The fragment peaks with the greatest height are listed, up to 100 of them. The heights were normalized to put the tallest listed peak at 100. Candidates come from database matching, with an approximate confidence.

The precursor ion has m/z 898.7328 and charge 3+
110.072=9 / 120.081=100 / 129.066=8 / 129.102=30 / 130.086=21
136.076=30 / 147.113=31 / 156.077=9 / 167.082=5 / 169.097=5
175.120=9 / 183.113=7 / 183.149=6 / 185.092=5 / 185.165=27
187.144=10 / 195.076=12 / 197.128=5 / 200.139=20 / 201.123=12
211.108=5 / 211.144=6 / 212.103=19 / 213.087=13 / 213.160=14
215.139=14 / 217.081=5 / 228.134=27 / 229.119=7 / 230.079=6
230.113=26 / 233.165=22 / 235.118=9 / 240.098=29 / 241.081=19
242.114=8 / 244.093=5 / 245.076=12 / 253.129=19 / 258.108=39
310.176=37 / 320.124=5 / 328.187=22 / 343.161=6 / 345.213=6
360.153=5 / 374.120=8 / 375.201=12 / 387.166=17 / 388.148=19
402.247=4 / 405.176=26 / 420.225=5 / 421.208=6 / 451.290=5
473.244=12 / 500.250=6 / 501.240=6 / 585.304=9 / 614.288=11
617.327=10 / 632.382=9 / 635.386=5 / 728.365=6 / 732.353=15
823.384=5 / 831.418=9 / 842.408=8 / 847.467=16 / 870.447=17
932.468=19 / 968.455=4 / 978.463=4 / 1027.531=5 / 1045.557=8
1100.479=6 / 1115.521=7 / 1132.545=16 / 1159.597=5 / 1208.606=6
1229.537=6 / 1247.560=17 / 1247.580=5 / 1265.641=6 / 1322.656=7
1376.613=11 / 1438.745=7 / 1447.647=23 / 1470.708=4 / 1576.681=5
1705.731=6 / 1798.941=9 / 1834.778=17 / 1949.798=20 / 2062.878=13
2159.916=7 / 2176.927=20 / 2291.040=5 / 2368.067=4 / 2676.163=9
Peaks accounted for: 120.081: imm F, 258.108: b2, 310.176: y2, 147.113: y1, 136.076: imm Y, 129.102: y1-H2O, 240.098: b2-H2O, 228.134: int. IN, 405.176: b3, 230.113: a2, 130.086: y1-NH3, 1949.798: y15, 200.139: int. IN-CO, 2176.927: y17, 241.081: b2-NH3, 388.148: b3-NH3, 387.166: b3-H2O, 870.447: y6, 1834.778: y14, 1132.545: y8, 2062.878: y16, 375.201: int. FIN, 245.076: int. DE, 201.123: int. LD-CO, 1376.613: y10, 614.288: b5-H2O, 585.304: y4, 374.120: int. DEE, 842.408: b7-H2O, 229.119: int. LD, 1115.521: y8-NH3, 2159.916: y17-NH3, 1705.731: y13, 421.208: y3-NH3, 343.161: int. NLD, 728.365: b6-NH3, 1100.479: b9-H2O, 1229.537: b10-H2O, 500.250: b4-H2O, 501.240: b4-NH3, 1576.681: y12, 217.081: int. DE-CO, 420.225: y3-H2O, 211.108: y3-NH3 2+, 968.455: y7-NH3
Sequences that fit:
1. QEFINLDEEEAEDFDREFQYK | 99%
Mods: none | Formula: C119H168N28O44 | Calculated mass: 2693.1769 Da | Error: -0.1 ppm | Explained intensity: 59% | Protein match: Myeloid leukemia factor isoform X1 (LOC118271750, A0A9R0D7X2) | Location: 166-186 | Taxon: Spodoptera frugiperda | Observed mass: 2693.177 Da | Residues whose order the peaks leave open: Q1-E2, E10-A11, E12-D13, F14-D15, R16-E17, F18-Q19

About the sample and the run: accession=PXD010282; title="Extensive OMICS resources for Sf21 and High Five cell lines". Species in the dataset: Spodoptera frugiperda and Trichoplusia ni. Experimental condition: strain: Sf21; material: cells; extract: tryptic peptides, high pH reversed-phase prefractionated; method: MaxQuant Andromeda peak list, HCD FTMS. Digestion enzyme: trypsin. Fragment peaks have been charge-reduced to 1+ wherever their charge could be determined.